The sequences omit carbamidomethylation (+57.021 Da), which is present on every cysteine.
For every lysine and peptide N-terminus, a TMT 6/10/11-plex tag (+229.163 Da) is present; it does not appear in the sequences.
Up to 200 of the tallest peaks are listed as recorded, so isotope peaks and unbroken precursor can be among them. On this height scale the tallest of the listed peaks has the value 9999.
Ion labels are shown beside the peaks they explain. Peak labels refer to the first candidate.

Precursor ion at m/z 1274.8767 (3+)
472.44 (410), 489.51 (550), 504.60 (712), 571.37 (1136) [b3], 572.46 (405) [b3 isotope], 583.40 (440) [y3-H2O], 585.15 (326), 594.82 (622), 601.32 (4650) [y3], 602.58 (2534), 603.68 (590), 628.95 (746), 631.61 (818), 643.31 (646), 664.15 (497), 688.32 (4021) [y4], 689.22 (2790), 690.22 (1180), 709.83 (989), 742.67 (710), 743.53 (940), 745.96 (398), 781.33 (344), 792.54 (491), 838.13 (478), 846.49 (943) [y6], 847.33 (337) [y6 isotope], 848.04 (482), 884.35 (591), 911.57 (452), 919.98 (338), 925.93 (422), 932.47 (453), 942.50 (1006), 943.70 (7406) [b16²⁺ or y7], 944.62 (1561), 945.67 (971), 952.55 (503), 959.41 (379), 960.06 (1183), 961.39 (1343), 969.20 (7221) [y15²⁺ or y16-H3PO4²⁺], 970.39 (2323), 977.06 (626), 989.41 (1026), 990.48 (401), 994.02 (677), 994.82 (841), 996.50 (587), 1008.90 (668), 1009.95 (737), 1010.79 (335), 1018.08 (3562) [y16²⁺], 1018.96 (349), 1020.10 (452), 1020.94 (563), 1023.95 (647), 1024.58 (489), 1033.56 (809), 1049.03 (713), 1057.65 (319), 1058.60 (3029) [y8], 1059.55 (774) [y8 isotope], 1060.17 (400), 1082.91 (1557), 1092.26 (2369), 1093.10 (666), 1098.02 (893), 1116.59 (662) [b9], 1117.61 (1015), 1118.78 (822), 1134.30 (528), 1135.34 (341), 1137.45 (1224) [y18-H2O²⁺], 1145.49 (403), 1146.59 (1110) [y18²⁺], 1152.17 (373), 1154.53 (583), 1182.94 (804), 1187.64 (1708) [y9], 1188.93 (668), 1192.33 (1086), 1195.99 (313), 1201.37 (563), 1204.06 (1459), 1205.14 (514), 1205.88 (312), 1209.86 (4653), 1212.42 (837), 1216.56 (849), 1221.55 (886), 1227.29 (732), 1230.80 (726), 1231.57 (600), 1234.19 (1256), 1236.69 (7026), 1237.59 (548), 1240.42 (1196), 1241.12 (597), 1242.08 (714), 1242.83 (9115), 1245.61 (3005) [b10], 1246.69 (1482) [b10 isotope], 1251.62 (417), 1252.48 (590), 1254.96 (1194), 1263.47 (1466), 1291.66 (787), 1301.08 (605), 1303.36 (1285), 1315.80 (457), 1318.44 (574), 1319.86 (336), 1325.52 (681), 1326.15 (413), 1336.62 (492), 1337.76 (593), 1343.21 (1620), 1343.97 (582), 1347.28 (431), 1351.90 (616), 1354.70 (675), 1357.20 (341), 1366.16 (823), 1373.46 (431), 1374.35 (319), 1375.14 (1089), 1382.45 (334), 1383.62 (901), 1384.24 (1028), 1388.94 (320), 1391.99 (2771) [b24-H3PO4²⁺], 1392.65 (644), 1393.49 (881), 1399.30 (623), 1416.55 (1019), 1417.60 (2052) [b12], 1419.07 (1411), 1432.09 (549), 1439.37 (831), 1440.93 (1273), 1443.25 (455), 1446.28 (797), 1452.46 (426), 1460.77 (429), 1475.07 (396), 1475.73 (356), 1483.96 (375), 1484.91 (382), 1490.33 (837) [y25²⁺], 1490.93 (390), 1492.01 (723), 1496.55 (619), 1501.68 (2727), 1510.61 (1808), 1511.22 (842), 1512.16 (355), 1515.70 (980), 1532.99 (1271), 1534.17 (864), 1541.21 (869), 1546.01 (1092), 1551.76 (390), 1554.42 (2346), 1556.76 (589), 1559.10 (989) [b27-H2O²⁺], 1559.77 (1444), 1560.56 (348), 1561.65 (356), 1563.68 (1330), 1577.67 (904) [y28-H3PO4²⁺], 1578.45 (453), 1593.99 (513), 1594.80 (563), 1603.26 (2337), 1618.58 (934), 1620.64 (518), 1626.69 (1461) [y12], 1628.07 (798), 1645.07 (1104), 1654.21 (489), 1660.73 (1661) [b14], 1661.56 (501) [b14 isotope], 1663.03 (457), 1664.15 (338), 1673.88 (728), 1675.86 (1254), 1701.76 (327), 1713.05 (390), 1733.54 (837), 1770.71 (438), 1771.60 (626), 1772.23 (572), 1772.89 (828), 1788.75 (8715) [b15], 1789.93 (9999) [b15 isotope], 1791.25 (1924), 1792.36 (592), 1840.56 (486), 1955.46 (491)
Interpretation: ELVGDTGSQEGDNEQPSGS[+79.9663]ET[+79.9663]EEDPSASPQK, about even, 40%; alternatively ELVGDTGSQEGDNEQPS[+79.9663]GSET[+79.9663]EEDPSASPQK, less likely, 30%; alternatively ELVGDTGSQEGDNEQPS[+79.9663]GS[+79.9663]ETEEDPSASPQK, less likely, 30%
Protein: Small integral membrane protein 13 (Smim13, E9Q942)
Organism: Mus musculus
Precursor neutral mass: 3821.608 Da

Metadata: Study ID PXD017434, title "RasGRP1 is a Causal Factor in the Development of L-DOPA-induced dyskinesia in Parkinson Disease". The origin of the sample is Mus musculus. The sample was digested using trypsin. Tandem mass spectra were obtained on Orbitrap Fusion by means of CID fragmentation. MS2 resolution: low (0.5 m/z tolerance).